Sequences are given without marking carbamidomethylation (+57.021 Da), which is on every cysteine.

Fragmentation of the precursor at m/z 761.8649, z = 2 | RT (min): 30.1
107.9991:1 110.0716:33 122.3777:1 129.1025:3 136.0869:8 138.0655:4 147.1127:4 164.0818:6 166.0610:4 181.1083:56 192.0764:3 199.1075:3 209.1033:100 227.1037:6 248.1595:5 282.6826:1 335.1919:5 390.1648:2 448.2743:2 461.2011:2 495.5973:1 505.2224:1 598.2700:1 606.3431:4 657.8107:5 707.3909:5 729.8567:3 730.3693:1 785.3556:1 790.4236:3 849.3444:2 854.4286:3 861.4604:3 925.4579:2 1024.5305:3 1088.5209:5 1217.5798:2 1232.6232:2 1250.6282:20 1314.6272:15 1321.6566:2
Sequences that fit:
1. HAPEYAM[Oxidation]TGTLSTK (99%)
Bond coverage: 11 of 13
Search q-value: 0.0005
Protein's organism: Arabidopsis thaliana
Precursor neutral mass: 1521.715 Da
Order not fixed by the main ion series: H1-A2, G9-T10
Peak assignments: 147.1127 y1, 248.1595 y2, 335.1919 y3, 448.2743 y4, 606.3431 y6, 707.3909 y7, 854.4286 y8, 925.4579 y9, 1088.5209 y10, 1217.5798 y11, 1314.6272 y12, 657.8107 y12++, 209.1033 b2, 598.2700 b5, 129.1025 y1-H2O, 790.4236 y8-CH4SO, 861.4604 y9-CH4SO, 1024.5305 y10-CH4SO, 1250.6282 y12-CH4SO, 1321.6566 y13-CH4SO, 181.1083 a2, 199.1075 int(PE-CO), 227.1037 int(PE), 390.1648 int(PEY), 461.2011 int(APEY), 110.0716 imm. H

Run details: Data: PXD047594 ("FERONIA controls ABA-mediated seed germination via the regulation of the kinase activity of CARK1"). The sample originates from Arabidopsis thaliana. Experimental condition: material: immunoprecipitated protein; extract: immunoprecipitation, tryptic digest. The protein sample was treated with trypsin for digestion. Measured on Q Exactive HF (HCD).